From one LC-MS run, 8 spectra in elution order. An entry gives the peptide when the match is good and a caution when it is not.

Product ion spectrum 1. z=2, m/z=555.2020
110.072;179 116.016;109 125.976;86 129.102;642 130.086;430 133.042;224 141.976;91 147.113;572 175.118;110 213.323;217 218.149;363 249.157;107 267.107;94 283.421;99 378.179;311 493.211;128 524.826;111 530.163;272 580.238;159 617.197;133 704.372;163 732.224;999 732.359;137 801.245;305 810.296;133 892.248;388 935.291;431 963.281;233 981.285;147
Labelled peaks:
- 116.016: a1
- 129.102: y1-H2O
- 130.086: y1-NH3
- 133.042: imm(C(cam))
- 147.113: y1
- 218.149: y2
- 378.179: y3
- 493.211: y4
- 530.163: b4
- 580.238: y5
- 617.197: b5
- 732.224: b6
- 810.296: y7
- 892.248: b7
- 935.291: a8
- 963.281: b8
Likeliest peptide: C[Pyro-carbamidomethyl]RDDSDC[Carbamidomethyl]AK (prob. 70%)
Neutral mass: 1108.389 Da

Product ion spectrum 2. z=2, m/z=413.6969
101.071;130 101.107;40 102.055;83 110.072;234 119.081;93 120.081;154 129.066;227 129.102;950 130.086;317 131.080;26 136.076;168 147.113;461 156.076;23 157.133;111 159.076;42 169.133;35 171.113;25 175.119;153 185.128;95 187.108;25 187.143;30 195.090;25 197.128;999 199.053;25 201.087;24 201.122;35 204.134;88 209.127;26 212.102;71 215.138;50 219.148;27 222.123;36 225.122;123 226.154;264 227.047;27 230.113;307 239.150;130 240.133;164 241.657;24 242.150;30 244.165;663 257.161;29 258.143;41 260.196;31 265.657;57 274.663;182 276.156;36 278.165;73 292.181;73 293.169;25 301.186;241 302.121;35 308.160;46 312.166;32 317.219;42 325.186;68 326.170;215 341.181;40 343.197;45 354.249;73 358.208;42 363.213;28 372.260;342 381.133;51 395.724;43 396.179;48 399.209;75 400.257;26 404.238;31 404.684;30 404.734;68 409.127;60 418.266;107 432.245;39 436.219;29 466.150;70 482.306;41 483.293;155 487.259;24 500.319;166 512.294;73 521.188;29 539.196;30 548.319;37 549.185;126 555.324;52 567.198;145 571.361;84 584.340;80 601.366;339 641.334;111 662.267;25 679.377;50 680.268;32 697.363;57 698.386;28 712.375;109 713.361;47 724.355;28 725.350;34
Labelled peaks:
- 101.107: imm(K)
- 110.072: imm(H)
- 129.102: y1-H2O
- 130.086: y1-NH3
- 147.113: y1
- 201.122: y4-NH3++
- 260.196: y2
- 278.165: y5++
- 381.133: a3
- 400.257: y4-H2O
- 409.127: b3
- 418.266: y4
- 466.150: b4
- 549.185: b5-H2O
- 555.324: y5
- 567.198: b5
- 662.267: b6-H2O
Likeliest peptide: C[Carbamidomethyl]Q[Ammonia-loss]HGTLK (prob. 90%)
PTMs: carbamidomethylation on C1 and ammonia loss on Q2; Chemical formula: C34H55N11O11S; Monoisotopic mass: 825.3803 Da; Bond coverage: 5 of 6; Source protein: CD177 antigen (Cd177, Q8R2S8); Neutral mass: 825.379 Da; Residues the ladder does not order: C1-Q2

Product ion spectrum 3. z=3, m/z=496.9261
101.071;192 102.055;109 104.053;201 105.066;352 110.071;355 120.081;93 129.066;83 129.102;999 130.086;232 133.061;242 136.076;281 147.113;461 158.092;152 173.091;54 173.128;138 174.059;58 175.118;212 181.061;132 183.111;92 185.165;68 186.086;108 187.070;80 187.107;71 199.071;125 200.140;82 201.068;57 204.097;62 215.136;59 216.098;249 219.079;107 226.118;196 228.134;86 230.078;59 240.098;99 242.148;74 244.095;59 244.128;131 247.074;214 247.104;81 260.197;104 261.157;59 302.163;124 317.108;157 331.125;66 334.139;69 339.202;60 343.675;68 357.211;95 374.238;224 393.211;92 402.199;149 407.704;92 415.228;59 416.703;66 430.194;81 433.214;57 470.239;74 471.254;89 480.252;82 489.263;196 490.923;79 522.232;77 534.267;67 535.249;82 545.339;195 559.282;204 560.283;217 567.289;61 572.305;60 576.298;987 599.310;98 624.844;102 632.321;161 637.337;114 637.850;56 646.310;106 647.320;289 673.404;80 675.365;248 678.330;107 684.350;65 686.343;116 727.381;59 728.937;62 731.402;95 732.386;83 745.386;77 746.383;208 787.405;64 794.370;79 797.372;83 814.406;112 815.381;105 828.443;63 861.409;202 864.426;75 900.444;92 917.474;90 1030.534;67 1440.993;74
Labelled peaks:
- 101.071: imm(Q)
- 129.102: y1-H2O
- 130.086: y1-NH3
- 147.113: y1
- 199.071: b2-NH3
- 216.098: b2
- 260.197: y2
- 317.108: int. SN[Deamidated]N
- 331.125: b3
- 343.675: b6++
- 357.211: y3-NH3
- 374.238: y3
- 393.211: y7-H2O++
- 407.704: b7++
- 430.194: int. QVSN[Deamidated]
- 471.254: y4-H2O
- 489.263: y4
- 490.923: parent-H2O+++
- 559.282: y5-NH3
- 572.305: b5
- 576.298: y5
- 637.337: y11++
- 675.365: y6
- 686.343: b6
- 797.372: b7-NH3
- 814.406: b7
- 900.444: y8-NH3
- 917.474: y8
- 1030.534: y9
Likeliest peptide: SQDKLNQVSN[Deamidated]NIK (prob. 98%)
PTMs: deamidation on N10; Chemical formula: C61H105N19O24; Monoisotopic mass: 1487.7580 Da; Bond coverage: 11 of 12; Source protein: Very-long-chain 3-oxoacyl-CoA reductase (Hsd17b12, O70503); Neutral mass: 1487.756 Da; Residues the ladder does not order: S1-Q2

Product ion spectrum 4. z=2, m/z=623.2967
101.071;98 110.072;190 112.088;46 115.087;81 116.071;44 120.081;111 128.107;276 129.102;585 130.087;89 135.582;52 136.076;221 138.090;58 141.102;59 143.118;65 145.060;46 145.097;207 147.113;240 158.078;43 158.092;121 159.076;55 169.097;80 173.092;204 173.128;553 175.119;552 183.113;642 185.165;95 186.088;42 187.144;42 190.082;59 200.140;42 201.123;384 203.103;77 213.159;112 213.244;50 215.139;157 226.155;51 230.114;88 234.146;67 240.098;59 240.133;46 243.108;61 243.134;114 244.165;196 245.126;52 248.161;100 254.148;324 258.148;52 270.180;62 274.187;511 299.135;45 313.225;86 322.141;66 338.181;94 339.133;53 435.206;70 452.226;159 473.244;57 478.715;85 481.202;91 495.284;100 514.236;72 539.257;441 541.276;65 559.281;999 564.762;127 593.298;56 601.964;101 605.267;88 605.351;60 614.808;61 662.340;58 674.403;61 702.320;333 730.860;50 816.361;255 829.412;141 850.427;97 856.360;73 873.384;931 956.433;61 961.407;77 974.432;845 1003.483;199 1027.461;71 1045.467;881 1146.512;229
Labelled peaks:
- 112.088: imm(R-NH3)
- 136.076: imm(Y)
- 145.097: int. TA-CO
- 158.092: y1-NH3
- 159.076: int. TG
- 173.092: int. TA
- 173.128: a2
- 175.119: y1
- 183.113: b2-H2O
- 201.123: b2
- 230.114: int. ATG
- 244.165: a3
- 254.148: b3-H2O
- 338.181: y2
- 452.226: y3
- 478.715: y8-H2O++
- 514.236: y9-H2O++
- 539.257: y4
- 564.762: y10-H2O++
- 702.320: y5
- 816.361: y6
- 856.360: y7-NH3
- 873.384: y7
- 974.432: y8
- 1027.461: y9-H2O
- 1045.467: y9
- 1146.512: y10
Likeliest peptide: VTATGNYSNYR (prob. 99%)
PTMs: none; Chemical formula: C53H80N16O19; Monoisotopic mass: 1244.5786 Da; Bond coverage: 10 of 10; Source protein: RAS guanyl-releasing protein 2 (Rasgrp2, Q9QUG9); Neutral mass: 1244.579 Da; Residues the ladder does not order: none

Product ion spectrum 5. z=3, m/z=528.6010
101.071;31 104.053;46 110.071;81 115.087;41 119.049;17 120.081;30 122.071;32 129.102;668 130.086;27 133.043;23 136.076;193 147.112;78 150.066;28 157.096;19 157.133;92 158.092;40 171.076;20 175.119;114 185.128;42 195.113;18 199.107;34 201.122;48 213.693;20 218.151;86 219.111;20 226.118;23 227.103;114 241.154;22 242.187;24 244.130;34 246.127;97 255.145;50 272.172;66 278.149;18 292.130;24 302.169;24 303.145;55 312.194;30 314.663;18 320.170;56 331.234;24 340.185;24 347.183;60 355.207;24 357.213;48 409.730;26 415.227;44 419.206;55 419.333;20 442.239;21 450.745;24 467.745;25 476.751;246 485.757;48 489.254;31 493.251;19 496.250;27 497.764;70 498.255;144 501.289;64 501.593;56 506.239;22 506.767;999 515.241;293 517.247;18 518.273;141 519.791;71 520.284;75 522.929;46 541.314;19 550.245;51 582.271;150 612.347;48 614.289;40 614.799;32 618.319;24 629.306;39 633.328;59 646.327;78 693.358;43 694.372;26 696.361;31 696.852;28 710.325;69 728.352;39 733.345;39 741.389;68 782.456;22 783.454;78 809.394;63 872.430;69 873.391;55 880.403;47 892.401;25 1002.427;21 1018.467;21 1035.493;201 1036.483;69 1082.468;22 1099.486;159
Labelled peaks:
- 101.071: imm(Q)
- 104.053: imm(M)
- 136.076: imm(Y)
- 158.092: y1-NH3
- 175.119: y1
- 226.118: b2-H2O
- 227.103: b2-NH3
- 244.130: b2
- 255.145: y2-NH3
- 272.172: y2
- 340.185: b3-NH3
- 355.207: y3-CH4SO
- 357.213: b3
- 419.206: y3
- 493.251: b8-NH3++
- 518.273: y4-CH4SO
- 522.929: parent-NH3+++
- 550.245: y8++
- 582.271: y4
- 614.289: y9++
- 646.327: y5-CH4SO
- 694.372: b6-NH3
- 710.325: y5
- 728.352: y11++
- 809.394: y6-CH4SO
- 873.391: y6
- 1002.427: y7
- 1035.493: y8-CH4SO
- 1082.468: y8-NH3
- 1099.486: y8
Likeliest peptide: KDIKPEYQYM[Oxidation]PR (prob. 99%)
PTMs: oxidation on M10; Chemical formula: C71H110N18O21S; Monoisotopic mass: 1582.7814 Da; Bond coverage: 11 of 11; Source protein: Cadherin-11 (Cdh11, P55288); Neutral mass: 1582.781 Da; Residues the ladder does not order: none

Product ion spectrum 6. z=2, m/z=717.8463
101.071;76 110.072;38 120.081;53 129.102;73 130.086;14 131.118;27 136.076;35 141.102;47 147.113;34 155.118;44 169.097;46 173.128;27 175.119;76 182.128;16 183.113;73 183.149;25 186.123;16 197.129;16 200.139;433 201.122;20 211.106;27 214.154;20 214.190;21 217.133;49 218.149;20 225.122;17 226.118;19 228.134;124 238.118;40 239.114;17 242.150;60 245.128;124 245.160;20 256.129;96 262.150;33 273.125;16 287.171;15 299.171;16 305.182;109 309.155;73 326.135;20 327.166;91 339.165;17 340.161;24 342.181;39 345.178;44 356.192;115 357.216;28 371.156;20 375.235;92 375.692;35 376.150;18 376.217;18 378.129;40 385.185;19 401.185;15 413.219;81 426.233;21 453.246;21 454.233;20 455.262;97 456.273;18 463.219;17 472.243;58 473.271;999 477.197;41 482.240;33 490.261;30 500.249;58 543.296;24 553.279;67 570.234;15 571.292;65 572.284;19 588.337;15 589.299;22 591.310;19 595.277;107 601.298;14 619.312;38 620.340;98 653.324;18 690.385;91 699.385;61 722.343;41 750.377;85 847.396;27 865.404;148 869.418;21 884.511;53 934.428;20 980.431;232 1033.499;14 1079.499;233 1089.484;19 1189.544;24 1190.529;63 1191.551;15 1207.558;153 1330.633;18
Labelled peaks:
- 101.071: imm(Q)
- 136.076: imm(Y)
- 175.119: y1
- 200.139: a2
- 211.106: b2-NH3
- 228.134: b2
- 262.150: y2
- 339.165: b3-NH3
- 356.192: b3
- 375.235: y3
- 375.692: y6++
- 376.150: int. S[Formyl]PY
- 455.262: b4
- 490.261: y4
- 595.277: y10-H2O++
- 653.324: y5
- 750.377: y6
- 847.396: y7-H2O
- 865.404: y7
- 980.431: y8
- 1079.499: y9
- 1189.544: y10-H2O
- 1190.529: y10-NH3
- 1207.558: y10
Likeliest peptide: NIQVDS[Formyl]PYDISR (prob. 90%)
PTMs: formylation on S6; Chemical formula: C61H95N17O23; Monoisotopic mass: 1433.6787 Da; Bond coverage: 10 of 11; Source protein: Dolichyl-diphosphooligosaccharide--protein glycosyltransferase subunit 1 (Rpn1, Q91YQ5); Neutral mass: 1433.678 Da; Residues the ladder does not order: N1-I2

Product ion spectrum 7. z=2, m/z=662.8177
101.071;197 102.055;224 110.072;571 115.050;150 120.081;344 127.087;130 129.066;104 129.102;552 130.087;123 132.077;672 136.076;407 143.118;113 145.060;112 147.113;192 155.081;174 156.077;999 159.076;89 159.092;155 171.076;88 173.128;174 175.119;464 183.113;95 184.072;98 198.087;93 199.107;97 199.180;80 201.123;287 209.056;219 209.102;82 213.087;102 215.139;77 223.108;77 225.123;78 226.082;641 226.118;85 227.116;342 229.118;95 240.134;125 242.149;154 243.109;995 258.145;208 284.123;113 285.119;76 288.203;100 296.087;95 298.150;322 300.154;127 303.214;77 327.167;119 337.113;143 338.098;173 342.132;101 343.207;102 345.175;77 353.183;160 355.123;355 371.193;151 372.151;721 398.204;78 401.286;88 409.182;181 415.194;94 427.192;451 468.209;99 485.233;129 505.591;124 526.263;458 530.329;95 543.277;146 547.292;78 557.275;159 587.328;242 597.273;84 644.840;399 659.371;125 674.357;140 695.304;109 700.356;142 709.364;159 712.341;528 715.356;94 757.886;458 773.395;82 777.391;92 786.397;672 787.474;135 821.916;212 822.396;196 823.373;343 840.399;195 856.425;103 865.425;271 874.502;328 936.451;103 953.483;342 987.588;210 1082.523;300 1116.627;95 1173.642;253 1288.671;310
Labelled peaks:
- 101.071: imm(Q)
- 102.055: imm(E)
- 110.072: imm(H)
- 156.077: y1
- 159.092: imm(W)
- 209.102: y2-H2O
- 226.082: b2-NH3
- 227.116: y2
- 243.109: b2
- 298.150: y3
- 300.154: int. VEA
- 353.183: int. QEL-H2O
- 355.123: b3-NH3
- 371.193: int. QEL
- 372.151: b3
- 409.182: y4-H2O
- 415.194: int. WVE
- 427.192: y4
- 468.209: b4-NH3
- 485.233: b4
- 526.263: y5
- 557.275: int. ELQW
- 712.341: y6
- 822.396: y7-H2O
- 823.373: y7-NH3
- 840.399: y7
- 936.451: y8-NH3
- 953.483: y8
- 1082.523: y9
Likeliest peptide: NQELQWVEAAH (prob. 99%)
PTMs: none; Chemical formula: C58H85N17O19; Monoisotopic mass: 1323.6208 Da; Bond coverage: 9 of 10; Source protein: Band 3 anion transport protein (Slc4a1, P04919); Neutral mass: 1323.621 Da; Residues the ladder does not order: N1-Q2

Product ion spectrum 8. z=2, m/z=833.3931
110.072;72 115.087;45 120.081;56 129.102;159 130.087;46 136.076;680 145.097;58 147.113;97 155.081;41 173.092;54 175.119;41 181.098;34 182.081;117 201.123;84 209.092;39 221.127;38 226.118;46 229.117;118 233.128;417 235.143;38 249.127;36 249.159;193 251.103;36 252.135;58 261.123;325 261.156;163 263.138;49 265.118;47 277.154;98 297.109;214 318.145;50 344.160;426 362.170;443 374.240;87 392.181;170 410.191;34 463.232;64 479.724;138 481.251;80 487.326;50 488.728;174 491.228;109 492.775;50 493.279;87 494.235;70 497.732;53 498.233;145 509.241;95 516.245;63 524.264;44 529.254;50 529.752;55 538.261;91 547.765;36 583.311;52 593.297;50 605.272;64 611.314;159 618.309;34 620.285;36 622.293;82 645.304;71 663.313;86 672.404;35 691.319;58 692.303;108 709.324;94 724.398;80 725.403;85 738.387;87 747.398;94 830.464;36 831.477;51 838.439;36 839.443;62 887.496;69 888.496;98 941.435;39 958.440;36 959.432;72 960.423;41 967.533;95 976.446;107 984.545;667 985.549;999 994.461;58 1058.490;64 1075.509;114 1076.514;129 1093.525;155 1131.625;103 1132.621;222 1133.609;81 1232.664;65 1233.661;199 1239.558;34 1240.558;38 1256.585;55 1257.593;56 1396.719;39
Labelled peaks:
- 110.072: imm(H)
- 136.076: imm(Y)
- 182.081: y1
- 297.109: y2
- 392.181: y3-H2O
- 410.191: y3
- 488.728: b9-H2O++
- 494.235: b4
- 497.732: b9++
- 538.261: b10-H2O++
- 605.272: b5-NH3
- 620.285: b11-NH3++
- 622.293: b5
- 691.319: b6-H2O
- 692.303: b6-NH3
- 709.324: b6
- 976.446: b9-H2O
- 994.461: b9
- 1075.509: b10-H2O
- 1076.514: b10-H2O isotope
- 1093.525: b10
- 1239.558: b11-NH3
- 1240.558: b11-NH3 isotope
- 1256.585: b11
- 1257.593: b11 isotope
Likeliest peptide: QDLHQSPSTVYLDY (prob. 99%)
PTMs: none; Chemical formula: C74H108N18O26; Monoisotopic mass: 1664.7682 Da; Bond coverage: 8 of 13; Source protein: Macrosialin (Cd68, P31996); Neutral mass: 1664.772 Da; Residues the ladder does not order: Q1-H4, P7-T9

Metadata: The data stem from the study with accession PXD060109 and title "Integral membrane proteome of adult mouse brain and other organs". organism=Mus musculus. Enzymatic digestion was performed using trypsin.